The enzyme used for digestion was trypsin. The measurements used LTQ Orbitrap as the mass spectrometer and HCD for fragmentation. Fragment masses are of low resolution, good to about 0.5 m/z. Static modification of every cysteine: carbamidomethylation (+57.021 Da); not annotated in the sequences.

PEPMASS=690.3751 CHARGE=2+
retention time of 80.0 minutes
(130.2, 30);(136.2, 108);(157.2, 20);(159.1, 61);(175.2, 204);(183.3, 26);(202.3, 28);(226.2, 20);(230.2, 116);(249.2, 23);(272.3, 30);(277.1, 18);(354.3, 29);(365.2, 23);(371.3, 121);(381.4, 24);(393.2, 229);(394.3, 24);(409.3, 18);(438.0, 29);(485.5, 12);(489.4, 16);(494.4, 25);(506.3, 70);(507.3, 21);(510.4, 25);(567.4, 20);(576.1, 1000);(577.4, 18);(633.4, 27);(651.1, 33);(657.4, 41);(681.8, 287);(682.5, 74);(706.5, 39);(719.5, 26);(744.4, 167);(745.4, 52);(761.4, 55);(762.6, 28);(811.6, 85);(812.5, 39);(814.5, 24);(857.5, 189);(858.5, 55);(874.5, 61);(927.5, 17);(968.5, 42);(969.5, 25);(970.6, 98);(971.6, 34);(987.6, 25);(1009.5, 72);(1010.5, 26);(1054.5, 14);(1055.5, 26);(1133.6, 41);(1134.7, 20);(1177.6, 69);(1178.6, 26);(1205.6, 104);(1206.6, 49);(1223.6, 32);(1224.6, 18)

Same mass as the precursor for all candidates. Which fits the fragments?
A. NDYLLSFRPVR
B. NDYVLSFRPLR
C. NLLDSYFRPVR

Candidate A. Matched ions (b and y): 16 for A, 8 for B and 6 for C.

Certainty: confident, 99%
Peak identities: {"175.2": "y1 +R", "371.3": "y3 +PV", "761.4": "y6 +SFR", "381.4": "y6²⁺", "874.5": "y7 +L", "438.0": "y7²⁺", "987.6": "y8 +L", "494.4": "y8²⁺", "576.1": "y9²⁺ +Y", "633.4": "y10²⁺ +D", "230.2": "b2 +ND", "393.2": "b3 +Y", "506.3": "b4 +L", "706.5": "b6 +LS", "1009.5": "b8 +FR", "1205.6": "b10 +PV", "157.2": "y1-H2O", "354.3": "y3-NH3", "510.4": "y4-NH3", "657.4": "y5-NH3", "744.4": "y6-NH3", "857.5": "y7-NH3", "970.6": "y8-NH3", "1133.6": "y9-NH3", "365.2": "a3", "1177.6": "a10", "136.2": "Imm-Y", "394.3": "b3 M+1", "507.3": "b4 M+1", "745.4": "y6-NH3 M+1", "858.5": "y7-NH3 M+1", "971.6": "y8-NH3 M+1", "1010.5": "b8 M+1", "1134.7": "y9-NH3 M+1", "1206.6": "b10 M+1"}